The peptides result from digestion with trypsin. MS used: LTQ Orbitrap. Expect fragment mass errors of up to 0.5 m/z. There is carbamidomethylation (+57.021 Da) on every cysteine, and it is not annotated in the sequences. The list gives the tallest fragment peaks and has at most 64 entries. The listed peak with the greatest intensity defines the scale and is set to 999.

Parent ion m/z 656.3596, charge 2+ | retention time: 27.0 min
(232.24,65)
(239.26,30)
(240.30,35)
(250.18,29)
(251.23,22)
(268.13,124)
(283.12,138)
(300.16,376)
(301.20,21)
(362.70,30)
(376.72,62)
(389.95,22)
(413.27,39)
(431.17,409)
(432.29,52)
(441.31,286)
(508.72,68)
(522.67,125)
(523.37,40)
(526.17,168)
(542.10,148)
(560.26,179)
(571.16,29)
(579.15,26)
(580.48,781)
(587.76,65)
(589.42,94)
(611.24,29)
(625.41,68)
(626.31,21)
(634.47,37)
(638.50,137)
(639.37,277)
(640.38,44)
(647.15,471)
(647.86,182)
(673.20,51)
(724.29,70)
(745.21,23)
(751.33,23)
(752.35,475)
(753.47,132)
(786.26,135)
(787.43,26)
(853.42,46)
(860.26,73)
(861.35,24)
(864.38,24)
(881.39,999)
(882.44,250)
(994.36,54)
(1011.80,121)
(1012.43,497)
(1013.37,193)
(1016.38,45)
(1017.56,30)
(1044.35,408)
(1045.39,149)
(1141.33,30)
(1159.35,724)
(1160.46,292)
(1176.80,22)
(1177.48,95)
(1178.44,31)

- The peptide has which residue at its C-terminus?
  It is lysine (K).

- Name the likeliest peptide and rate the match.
  HR(+6)PELIEYDK(+6), 99%

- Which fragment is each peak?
  b7+	881.39
b9++	580.48
b9+	1159.35
y8+	1012.43
b6+	752.35
precursor-H2O++	647.15
y3+	431.17
b8+	1044.35
b2+	300.16
b9+ isotope	1160.46
b7++	441.31
b5+	639.37
b7+ isotope	882.44
y8+ isotope	1013.37
y4+	560.26
b4+	526.17
b8+ isotope	1045.39
y4-H2O+	542.10
b2-NH3+	283.12
y6+	786.26
b6+ isotope	753.47
b8++	522.67
y2+	268.13
y9++	587.76
y8-H2O+	994.36
y3+ isotope	432.29
y5+	673.20
a7+	853.42
b5+ isotope	640.38
b9-H2O+	1141.33
y2-H2O+	250.18
a5+	611.24
y6+ isotope	787.43
b7-NH3+	864.38

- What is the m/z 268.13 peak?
  You are looking at y2+ at m/z 268.13, which corresponds to the last 2 residues (DK), charge 1+.

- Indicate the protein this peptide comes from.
  Alpha-actinin-4 (Actn4, P57780), residues 206 to 215.

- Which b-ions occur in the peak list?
  b2, b4, b5, b6, b7, b8 and b9.

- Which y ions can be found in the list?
  y2, y3, y4, y5, y6, y8 and y9.